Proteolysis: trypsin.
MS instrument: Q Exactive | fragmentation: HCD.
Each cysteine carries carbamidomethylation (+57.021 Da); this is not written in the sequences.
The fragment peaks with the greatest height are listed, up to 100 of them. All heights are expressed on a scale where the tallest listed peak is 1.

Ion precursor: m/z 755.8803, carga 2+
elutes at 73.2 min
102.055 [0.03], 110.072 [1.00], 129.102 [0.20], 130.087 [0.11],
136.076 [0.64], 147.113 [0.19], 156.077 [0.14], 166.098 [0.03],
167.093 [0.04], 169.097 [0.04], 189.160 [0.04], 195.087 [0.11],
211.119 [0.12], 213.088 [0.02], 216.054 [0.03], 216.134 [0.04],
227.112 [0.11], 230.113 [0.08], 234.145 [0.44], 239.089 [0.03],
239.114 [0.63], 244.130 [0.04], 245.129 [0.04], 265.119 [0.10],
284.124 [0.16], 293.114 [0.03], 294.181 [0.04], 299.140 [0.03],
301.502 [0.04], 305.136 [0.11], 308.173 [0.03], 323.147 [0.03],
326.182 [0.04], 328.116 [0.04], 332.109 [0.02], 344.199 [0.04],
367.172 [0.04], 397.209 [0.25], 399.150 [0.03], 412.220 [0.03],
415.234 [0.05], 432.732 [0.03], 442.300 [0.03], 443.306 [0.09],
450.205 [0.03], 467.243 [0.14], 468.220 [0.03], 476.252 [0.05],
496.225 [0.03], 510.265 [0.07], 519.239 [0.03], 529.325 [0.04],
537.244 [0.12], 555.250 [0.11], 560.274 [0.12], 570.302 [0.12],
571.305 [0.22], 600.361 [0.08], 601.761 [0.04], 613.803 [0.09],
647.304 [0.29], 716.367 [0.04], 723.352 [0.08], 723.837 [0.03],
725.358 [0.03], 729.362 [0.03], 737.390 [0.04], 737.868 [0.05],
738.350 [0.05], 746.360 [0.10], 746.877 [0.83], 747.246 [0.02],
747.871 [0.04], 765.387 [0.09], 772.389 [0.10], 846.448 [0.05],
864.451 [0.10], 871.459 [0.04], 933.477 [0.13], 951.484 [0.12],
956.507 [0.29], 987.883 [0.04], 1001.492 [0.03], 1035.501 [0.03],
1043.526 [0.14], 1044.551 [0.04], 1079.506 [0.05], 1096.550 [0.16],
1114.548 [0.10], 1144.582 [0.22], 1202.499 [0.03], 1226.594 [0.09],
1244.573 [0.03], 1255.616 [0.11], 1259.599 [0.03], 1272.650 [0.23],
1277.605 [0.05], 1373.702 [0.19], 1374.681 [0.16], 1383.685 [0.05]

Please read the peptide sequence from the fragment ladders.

Converting the precursor at m/z 755.8803 (2+) to neutral mass gives 1509.746 Da.

Start at 19.018 (water plus a proton) and follow the y series from the C-terminus:
y1 147.113: +128.095 = K
y2 234.145: +87.032 = S
y3 397.209: +163.064 = Y
y4 560.274: +163.065 = Y
y5 647.304: +87.030 = S
y6 746.360: +99.056 = V
y8 956.507: +210.147 = a gap that fits L/I + P (order open)
y9 1043.526: +87.019 = S
y10 1144.582: +101.056 = T
y11 1272.650: +128.068 = Q
y12 1373.702: +101.052 = T
From the last y ion to the intact peptide (MH+): 137.05 = H

b series, read from the N-terminus, starting from a proton (1.007):
b2 239.114: +238.107 = a gap that fits H + T (order open)
b3 367.172: +128.058 = Q
b4 468.220: +101.048 = T
b5 555.250: +87.030 = S
b7 765.387: +210.137 = a gap that fits L/I + P (order open)
b8 864.451: +99.064 = V
b9 951.484: +87.033 = S
b10 1114.548: +163.064 = Y
b11 1277.605: +163.057 = Y
MH+ minus water minus the last b ion: 215.14 = a gap that fits K + S (order open)

Partial sequence: HTQTS{210.137}VSYYSK.

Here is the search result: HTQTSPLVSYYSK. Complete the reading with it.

Gap 210.137 -> PL (210.137)
Its calculated mass is 1509.746 Da, and the precursor gives 1509.746.

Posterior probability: 0.99
Interpreted peaks: 110.072 Imm-H; 746.877 precursor-18^2; 136.076 Imm-Y; 239.114 b2; 234.145 y2; 647.304 y5; 956.507 y8; 397.209 y3; 1272.650 y11; 1144.582 y10; 129.102 y1-18; 147.113 y1; 1373.702 y12; 1096.550 b10-18; 1043.526 y9; 467.243 b9-18^2; 933.477 b9-18; 560.274 y4; 537.244 b5-18; 951.484 b9; 211.119 a2; 130.087 y1-17; 555.250 b5; 1255.616 y11-17; 1114.548 b10; 746.360 y6; 864.451 b8; 765.387 b7; 230.113 internal-TQ; 1277.605 b11; 476.252 b9^2; 846.448 b8-18; 216.134 y2-18; 367.172 b3; 737.390 a7; 450.205 b4-18; 1259.599 b11-18; 468.220 b4; 432.732 b8^2